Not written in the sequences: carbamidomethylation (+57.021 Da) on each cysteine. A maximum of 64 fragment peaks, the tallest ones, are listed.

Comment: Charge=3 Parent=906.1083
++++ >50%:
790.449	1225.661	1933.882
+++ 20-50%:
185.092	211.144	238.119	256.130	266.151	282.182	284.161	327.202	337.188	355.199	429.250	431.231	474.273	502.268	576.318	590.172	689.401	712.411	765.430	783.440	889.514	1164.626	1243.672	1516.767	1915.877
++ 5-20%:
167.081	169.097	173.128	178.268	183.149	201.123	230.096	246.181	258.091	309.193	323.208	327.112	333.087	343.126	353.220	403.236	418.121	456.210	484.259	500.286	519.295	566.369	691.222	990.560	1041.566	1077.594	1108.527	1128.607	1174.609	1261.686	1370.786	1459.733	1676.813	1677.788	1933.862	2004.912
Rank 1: APSVFPLAPCCGDT[Dehydrated]PSSTVTLGCLVK, probability 40%; alternatively APSVFPLAPCCGD[Dehydrated]TPSSTVTLGCLVK, probability 35%; alternatively APSVFPLAPCCGDTPS[Dehydrated]STVTLGCLVK, probability 10%
Same sequence; the site is what is uncertain.
Neutral mass: 2715.303 Da
Fragment matches, assuming the first: 1933.882: y18 | 790.449: y7 | 783.440: b8 | 576.318: y5 | 355.199: b4 | 502.268: b5 | 282.182: int PLA | 474.273: a5 | 337.188: b4-H2O | 712.411: b7 | 590.172: int PCCGD | 431.231: int PSVF | 266.151: int PSV-H2O | 1516.767: y15 | 256.130: b3 | 1243.672: y12-H2O | 1915.877: y18-H2O | 238.119: b3-H2O | 284.161: int PSV | 327.202: a4 | 1164.626: y11 | 689.401: y6 | 429.250: int FPLA | 211.144: int PL | 889.514: y8 | 185.092: int PS | 765.430: b8-H2O | 2004.912: y19 | 258.091: int PC | 484.259: b5-H2O | 1077.594: y10 | 990.560: y9 | 183.149: int PL-CO | 230.096: int PC-CO | 173.128: int TV-CO | 1676.813: y16 | 246.181: y2 | 167.081: int PS-H2O | 169.097: b2 | 418.121: int PCC | 201.123: int TV | 1261.686: y12 | 1459.733: y14 | 519.295: y4 | 333.087: int CGD

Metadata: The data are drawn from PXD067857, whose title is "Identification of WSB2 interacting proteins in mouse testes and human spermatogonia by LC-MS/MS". The study's record names Homo sapiens and Mus musculus. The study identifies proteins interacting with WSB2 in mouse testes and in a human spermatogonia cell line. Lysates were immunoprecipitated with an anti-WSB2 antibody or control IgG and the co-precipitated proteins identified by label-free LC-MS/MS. Recorded for this sample: material: spermatogonia cell line lysate; treatment: anti-WSB2 pull-down. The digestion used trypsin. Recorded on Orbitrap Fusion Lumos. Processing: isotope clusters collapsed and converted to charge 1; other peaks left as measured.